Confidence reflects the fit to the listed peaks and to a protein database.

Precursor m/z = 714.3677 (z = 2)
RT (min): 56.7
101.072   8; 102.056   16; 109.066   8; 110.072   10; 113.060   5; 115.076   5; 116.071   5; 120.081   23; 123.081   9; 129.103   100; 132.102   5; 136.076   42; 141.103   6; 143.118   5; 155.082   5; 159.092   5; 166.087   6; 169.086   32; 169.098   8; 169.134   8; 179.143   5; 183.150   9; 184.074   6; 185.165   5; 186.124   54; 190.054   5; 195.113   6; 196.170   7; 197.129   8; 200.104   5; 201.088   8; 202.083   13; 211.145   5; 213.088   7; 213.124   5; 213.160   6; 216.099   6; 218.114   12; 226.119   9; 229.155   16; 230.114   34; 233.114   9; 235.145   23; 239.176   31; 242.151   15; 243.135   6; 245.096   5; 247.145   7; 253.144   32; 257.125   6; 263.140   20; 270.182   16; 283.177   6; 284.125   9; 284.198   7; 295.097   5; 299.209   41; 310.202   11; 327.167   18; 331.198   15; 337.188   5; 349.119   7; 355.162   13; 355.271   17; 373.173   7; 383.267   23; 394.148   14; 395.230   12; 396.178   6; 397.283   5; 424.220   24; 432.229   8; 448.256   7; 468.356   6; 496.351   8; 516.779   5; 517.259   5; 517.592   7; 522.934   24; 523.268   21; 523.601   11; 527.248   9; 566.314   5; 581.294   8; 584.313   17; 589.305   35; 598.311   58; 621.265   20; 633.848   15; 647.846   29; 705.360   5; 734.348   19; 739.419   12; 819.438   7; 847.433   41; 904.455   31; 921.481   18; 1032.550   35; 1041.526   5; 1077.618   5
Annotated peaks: 120.081 = immonium F | 136.076 = immonium Y | 233.114 = y2 | 284.198 = internal-ILG | 299.209 = internal-LGK | 395.230 = y7-H2O++ | 396.178 = y3 | 424.220 = b7++ | 448.256 = internal-GKYV | 516.779 = b9++ | 581.294 = y5 | 589.305 = b10-H2O++ | 598.311 = b10++ | 621.265 = b5 | 647.846 = b11++ | 705.360 = p-H2O++ | 734.348 = b6 | 819.438 = a7 | 847.433 = b7 | 904.455 = b8 | 1032.550 = b9
Best match: FRDSDILGKYVD
Confidence: confident, 99%
Runners-up: none in contention
PTMs: none
Mass error: +8.1 ppm
Share of listed intensity explained: 32%
Cleavages seen: 7 of 11
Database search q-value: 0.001
From protein: 10 kDa heat shock protein, mitochondrial (Hspe1, Q64433)
Species: Mus musculus

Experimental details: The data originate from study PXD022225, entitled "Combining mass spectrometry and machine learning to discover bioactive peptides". organism=Mus musculus. Sample details: material: brain; strain: C57BL/KS; genotype: Lepr db/+; health: lean control; time: age 15 weeks. Peptides analyzed as is, no protease digest. Note that fragmentation was by HCD.